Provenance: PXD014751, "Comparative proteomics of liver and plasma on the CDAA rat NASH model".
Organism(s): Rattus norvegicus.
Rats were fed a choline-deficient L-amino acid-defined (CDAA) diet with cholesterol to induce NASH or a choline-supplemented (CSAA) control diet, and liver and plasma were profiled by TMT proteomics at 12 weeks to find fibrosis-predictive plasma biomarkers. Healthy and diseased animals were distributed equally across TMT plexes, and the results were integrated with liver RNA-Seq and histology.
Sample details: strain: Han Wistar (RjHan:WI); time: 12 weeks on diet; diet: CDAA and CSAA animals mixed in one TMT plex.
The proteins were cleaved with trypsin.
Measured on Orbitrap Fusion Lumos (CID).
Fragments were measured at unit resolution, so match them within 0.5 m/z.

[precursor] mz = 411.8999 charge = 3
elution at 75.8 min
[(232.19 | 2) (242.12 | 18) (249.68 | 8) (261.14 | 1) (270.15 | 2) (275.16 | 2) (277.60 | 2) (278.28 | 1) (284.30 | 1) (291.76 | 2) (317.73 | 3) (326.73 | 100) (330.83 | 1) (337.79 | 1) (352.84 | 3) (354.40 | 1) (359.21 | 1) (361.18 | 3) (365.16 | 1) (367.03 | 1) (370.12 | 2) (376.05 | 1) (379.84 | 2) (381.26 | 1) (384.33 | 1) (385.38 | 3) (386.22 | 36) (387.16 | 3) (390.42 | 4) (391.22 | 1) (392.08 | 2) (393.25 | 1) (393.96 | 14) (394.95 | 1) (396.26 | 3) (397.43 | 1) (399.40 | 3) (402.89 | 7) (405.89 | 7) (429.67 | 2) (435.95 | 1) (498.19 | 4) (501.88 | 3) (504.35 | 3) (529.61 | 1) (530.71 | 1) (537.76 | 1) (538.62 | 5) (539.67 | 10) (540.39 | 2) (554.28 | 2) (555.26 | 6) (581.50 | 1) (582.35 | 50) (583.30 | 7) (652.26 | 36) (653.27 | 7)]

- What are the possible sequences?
  1. [+229.1629]-GVPVPGHEGR (99%)

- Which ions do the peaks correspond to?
  - y3, 361.18
- y4, 498.19
- y5, 555.26
- y6, 652.26
- y6^2+, 326.73
- b2, 386.22
- b3^2+, 242.12
- b4, 582.35
- b8^2+, 501.88
- b2 iso1, 387.16
- b4 iso1, 583.30
- y6 iso1, 653.27

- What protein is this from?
  Long-chain fatty acid transport protein 2 (Slc27a2, P97524), residues 514 to 523 (other genes whose proteins hold it: 1).

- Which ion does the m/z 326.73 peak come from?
  Identity of m/z 326.73: y6^2+ - the last 6 residues (PGHEGR), charge 2+.